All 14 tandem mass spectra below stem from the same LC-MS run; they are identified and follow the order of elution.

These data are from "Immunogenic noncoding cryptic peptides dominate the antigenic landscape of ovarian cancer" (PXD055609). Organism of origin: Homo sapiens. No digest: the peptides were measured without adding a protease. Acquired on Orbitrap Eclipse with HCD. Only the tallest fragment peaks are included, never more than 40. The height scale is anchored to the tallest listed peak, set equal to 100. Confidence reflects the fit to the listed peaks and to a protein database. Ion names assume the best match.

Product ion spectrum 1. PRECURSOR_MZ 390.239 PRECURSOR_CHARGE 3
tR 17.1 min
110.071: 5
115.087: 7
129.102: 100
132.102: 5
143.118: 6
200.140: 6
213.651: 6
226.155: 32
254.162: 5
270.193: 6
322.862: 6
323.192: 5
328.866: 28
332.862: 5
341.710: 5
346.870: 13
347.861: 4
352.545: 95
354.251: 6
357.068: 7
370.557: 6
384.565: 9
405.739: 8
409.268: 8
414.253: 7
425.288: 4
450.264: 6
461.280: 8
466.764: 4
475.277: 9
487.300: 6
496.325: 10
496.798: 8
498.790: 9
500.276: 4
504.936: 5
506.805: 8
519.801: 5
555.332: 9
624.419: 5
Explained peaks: 132.102 -> y1 +L, 487.300 -> y4 +QRA, 450.264 -> y7++ +RQQ, 506.805 -> y8++ +L, 270.193 -> b2 +RL, 213.651 -> b3++ +R, 341.710 -> b5++ +QQ, 405.739 -> b6++ +Q, 409.268 -> b3-NH3, 475.277 -> b7-NH3++, 384.565 -> precursor-NH3+++
Best candidate: RLRQQQRAL (99%)

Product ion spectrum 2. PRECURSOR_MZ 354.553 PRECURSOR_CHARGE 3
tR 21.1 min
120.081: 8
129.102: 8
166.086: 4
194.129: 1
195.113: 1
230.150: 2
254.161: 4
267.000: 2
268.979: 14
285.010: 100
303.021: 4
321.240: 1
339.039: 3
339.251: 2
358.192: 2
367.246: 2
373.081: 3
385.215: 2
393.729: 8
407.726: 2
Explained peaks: 166.086 -> y1 +F, 254.161 -> b2 +RP, 367.246 -> b3 +L, 339.251 -> a3, 120.081 -> imm F
Best candidate: RPLKTKTAF (90%)

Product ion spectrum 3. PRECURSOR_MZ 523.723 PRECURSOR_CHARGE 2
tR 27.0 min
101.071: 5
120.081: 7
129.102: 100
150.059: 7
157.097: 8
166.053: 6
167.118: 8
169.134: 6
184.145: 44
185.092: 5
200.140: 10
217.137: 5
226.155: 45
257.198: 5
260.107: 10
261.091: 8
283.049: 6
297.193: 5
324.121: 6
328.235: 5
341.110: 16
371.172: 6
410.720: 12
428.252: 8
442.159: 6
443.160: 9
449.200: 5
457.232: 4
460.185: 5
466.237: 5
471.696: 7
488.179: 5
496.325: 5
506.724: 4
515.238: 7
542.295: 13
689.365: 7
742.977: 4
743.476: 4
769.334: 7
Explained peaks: 150.059 -> y1 +M, 185.092 -> b2 +SP, 769.334 -> b7, 449.200 -> b8++ +Q, 260.107 -> y2-H2O, 261.091 -> y2-NH3, 471.696 -> y8-NH3++, 157.097 -> a2, 101.071 -> imm Q
Best candidate: SPM[Oxidation]NHSVQM (90%)

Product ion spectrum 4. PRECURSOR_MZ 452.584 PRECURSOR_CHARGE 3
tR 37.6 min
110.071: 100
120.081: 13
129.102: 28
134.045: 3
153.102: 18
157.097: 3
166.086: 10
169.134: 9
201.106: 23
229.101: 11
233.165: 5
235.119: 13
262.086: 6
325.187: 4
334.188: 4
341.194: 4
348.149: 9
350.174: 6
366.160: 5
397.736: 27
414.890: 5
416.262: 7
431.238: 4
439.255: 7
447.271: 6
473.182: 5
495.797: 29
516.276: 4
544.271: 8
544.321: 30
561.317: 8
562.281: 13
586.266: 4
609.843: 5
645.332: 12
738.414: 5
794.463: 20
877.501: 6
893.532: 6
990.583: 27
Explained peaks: 416.262 -> y3 +QRL, 544.321 -> y4 +Q, 794.463 -> y6 +HL, 397.736 -> y6++, 893.532 -> y7 +V, 447.271 -> y7++, 990.583 -> y8 +P, 495.797 -> y8++, 561.317 -> y9++ +M, 609.843 -> y10++ +P, 235.119 -> b2 +HP, 366.160 -> b3 +M, 562.281 -> b5 +PV, 350.174 -> b6++ +H, 348.149 -> b3-H2O, 544.271 -> b5-H2O, 201.106 -> int. PM-CO, 229.101 -> int. PM, 334.188 -> int. PVH, 110.071 -> imm H
Best candidate: HPMPVHLQQRL (99%)

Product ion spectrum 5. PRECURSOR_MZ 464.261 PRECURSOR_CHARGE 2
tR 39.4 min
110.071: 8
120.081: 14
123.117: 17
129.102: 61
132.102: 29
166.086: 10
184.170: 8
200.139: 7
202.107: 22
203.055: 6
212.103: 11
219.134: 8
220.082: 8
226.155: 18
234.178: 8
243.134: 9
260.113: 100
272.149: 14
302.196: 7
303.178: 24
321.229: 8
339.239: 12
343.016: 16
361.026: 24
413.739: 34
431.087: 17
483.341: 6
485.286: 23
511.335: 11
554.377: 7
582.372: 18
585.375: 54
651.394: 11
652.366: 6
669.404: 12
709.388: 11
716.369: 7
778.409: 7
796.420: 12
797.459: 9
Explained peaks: 132.102 -> y1 +L, 219.134 -> y2 +S, 226.155 -> b2 +KP, 339.239 -> b3 +L, 652.366 -> b6 +PSE, 709.388 -> b7 +G, 796.420 -> b8 +S, 321.229 -> b3-H2O, 778.409 -> b8-H2O
Best candidate: KPLPSEGSL (99%)

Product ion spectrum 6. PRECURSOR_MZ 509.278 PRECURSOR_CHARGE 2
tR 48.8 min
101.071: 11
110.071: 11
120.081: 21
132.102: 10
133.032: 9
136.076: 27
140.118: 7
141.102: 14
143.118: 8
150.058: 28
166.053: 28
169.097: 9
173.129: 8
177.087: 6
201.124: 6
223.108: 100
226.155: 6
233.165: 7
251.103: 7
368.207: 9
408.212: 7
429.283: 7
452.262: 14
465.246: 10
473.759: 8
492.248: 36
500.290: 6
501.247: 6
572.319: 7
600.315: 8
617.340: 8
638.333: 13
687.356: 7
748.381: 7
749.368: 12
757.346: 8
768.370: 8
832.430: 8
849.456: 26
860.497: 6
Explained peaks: 132.102 -> y1 +L, 849.456 -> y8, 473.759 -> y9++ +P, 169.097 -> b2 +AP, 687.356 -> b7, 832.430 -> y8-NH3, 465.246 -> y9-NH3++, 141.102 -> a2, 101.071 -> imm Q, 120.081 -> imm F
Best candidate: APSFRAGAQL (90%)

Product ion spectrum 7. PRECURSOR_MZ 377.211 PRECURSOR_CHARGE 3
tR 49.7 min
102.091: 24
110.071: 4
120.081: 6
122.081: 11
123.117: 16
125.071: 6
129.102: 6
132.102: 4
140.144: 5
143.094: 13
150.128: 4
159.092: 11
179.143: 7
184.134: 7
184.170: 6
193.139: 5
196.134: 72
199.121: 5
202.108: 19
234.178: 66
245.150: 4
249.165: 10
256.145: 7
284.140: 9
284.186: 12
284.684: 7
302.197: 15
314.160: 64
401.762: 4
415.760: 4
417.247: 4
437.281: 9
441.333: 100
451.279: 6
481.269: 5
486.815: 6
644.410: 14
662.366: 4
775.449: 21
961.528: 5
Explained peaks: 132.102 -> y1 +L, 417.247 -> y3 +RE, 644.410 -> y5 +VK, 775.449 -> y6 +M, 961.528 -> y7 +W, 481.269 -> y7++, 159.092 -> imm W
Best candidate: APWMVKREL (90%)

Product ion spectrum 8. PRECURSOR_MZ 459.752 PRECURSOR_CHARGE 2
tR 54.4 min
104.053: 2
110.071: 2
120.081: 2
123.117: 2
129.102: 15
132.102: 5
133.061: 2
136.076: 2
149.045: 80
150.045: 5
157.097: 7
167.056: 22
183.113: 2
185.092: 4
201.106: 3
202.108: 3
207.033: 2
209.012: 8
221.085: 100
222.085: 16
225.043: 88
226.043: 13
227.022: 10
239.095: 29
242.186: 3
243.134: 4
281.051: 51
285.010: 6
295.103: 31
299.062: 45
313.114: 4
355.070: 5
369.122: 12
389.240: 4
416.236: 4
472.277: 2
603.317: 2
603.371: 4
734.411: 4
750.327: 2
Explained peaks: 132.102 -> y1 +L, 389.240 -> y3 +KE, 603.371 -> y5 +TL, 734.411 -> y6 +M, 416.236 -> y7++ +P, 185.092 -> b2 +SP, 243.134 -> y2-H2O, 157.097 -> a2, 104.053 -> imm M
Best candidate: SPMTLKEL (90%)

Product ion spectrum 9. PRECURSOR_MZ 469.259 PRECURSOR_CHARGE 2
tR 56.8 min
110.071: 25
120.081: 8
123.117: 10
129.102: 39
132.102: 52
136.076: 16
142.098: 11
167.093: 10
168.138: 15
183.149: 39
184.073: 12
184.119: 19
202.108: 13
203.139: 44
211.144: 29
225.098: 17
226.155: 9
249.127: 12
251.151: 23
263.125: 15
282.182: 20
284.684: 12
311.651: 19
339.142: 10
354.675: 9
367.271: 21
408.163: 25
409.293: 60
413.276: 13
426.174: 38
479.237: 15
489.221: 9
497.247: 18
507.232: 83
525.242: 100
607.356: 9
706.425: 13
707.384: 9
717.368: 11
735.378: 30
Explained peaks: 132.102 -> y1 +L, 203.139 -> y2 +A, 413.276 -> y4 +PL, 225.098 -> b2 +HS, 339.142 -> b3 +N, 426.174 -> b4 +S, 525.242 -> b5 +V, 263.125 -> b5++, 311.651 -> b6++ +P, 735.378 -> b7 +L, 408.163 -> b4-H2O, 507.232 -> b5-H2O, 717.368 -> b7-H2O, 497.247 -> a5, 707.384 -> a7, 183.149 -> int. PL-CO, 211.144 -> int. PL, 282.182 -> int. PLA, 110.071 -> imm H
Best candidate: HSNSVPLAL (99%)

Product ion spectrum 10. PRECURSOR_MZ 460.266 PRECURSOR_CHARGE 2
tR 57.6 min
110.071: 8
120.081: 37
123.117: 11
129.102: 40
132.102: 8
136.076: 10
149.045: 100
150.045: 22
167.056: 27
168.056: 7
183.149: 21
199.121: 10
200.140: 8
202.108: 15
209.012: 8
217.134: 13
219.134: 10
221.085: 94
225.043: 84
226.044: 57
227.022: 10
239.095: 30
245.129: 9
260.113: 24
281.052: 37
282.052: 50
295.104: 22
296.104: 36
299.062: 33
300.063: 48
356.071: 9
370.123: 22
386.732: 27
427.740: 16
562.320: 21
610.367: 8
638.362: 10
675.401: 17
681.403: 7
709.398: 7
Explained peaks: 132.102 -> y1 +L, 219.134 -> y2 +S, 562.320 -> y6, 675.401 -> y7 +L, 386.732 -> y8++ +P, 245.129 -> b2 +FP, 217.134 -> a2, 120.081 -> imm F
Best candidate: FPLGSAKSL (90%)

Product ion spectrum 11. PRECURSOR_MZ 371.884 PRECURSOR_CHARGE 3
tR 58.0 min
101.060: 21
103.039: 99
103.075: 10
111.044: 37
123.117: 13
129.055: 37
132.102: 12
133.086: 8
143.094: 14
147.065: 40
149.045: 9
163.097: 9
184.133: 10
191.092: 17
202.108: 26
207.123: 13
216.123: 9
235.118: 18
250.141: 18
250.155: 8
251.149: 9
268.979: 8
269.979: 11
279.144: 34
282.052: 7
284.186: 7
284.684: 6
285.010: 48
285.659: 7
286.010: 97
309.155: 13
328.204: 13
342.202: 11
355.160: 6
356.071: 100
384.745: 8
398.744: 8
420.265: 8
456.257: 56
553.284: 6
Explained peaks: 132.102 -> y1 +L, 250.141 -> b4++, 285.659 -> b5++ +A, 342.202 -> b6++ +I, 398.744 -> b7++ +L, 456.257 -> b8++ +D, 553.284 -> b5-NH3
Best candidate: RARDAILDAL (90%)

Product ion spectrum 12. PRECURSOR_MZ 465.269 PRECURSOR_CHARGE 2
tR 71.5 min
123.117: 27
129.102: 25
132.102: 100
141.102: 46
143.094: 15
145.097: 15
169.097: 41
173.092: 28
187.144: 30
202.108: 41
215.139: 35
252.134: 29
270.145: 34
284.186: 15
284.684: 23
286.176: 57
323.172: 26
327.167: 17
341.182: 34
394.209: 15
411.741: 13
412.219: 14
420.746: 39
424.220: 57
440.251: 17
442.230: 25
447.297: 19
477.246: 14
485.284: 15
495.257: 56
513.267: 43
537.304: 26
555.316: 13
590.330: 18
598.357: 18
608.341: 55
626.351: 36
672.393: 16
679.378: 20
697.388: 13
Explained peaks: 132.102 -> y1 +L, 169.097 -> b2 +AP, 341.182 -> b4 +AT, 412.219 -> b5 +A, 513.267 -> b6 +T, 626.351 -> b7 +I, 697.388 -> b8 +A, 215.139 -> y2-H2O, 286.176 -> y3-H2O, 672.393 -> y7-H2O, 323.172 -> b4-H2O, 394.209 -> b5-H2O, 495.257 -> b6-H2O, 608.341 -> b7-H2O, 679.378 -> b8-H2O, 141.102 -> a2, 598.357 -> a7, 145.097 -> int. AT-CO, 173.092 -> int. AT, 252.134 -> int. PAT-H2O, 270.145 -> int. PAT, 442.230 -> int. PATAT, 555.316 -> int. PATATI
Best candidate: APATATIATL (98%)

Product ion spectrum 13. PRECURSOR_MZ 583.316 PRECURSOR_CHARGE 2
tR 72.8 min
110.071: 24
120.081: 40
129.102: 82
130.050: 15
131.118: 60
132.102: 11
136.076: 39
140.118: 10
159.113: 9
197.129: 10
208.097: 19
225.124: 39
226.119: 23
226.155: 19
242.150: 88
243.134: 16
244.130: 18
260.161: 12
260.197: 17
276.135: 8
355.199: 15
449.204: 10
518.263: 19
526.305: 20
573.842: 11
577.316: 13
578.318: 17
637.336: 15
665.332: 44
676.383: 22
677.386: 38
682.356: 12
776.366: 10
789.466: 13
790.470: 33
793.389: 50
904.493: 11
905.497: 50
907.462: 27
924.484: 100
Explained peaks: 132.102 -> y1 +L, 260.161 -> y2 +Q, 924.484 -> y7, 242.150 -> b2 +LQ, 243.134 -> y2-NH3, 907.462 -> y7-NH3, 518.263 -> y8-NH3++, 225.124 -> b2-NH3, 578.318 -> b5-H2O, 355.199 -> int. PKE, 665.332 -> int. PKEYF, 793.389 -> int. PKEYFQ, 120.081 -> imm F, 136.076 -> imm Y
Best candidate: LQPKEYFQL (90%)

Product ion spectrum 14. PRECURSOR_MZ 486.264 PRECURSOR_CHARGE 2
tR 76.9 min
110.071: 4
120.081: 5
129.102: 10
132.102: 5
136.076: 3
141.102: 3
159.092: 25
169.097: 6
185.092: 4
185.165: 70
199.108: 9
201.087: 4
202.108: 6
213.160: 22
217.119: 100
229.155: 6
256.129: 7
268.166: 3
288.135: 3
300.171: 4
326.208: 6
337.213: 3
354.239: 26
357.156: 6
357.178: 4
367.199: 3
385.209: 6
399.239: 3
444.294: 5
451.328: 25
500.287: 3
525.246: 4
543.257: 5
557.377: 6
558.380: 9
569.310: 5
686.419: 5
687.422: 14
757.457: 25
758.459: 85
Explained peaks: 217.119 -> y2 +PT, 385.209 -> y4 +PA, 213.160 -> b2 +VL, 399.239 -> b3 +W, 500.287 -> b4 +T, 199.108 -> y2-H2O, 367.199 -> y4-H2O, 569.310 -> b5-H2O, 185.165 -> a2, 141.102 -> int. PA-CO, 169.097 -> int. PA, 185.092 -> int. SP, 256.129 -> int. SPA, 288.135 -> int. WT, 300.171 -> int. LW, 357.178 -> int. TSPA, 159.092 -> imm W
Best candidate: VLWTSPAPT (99%)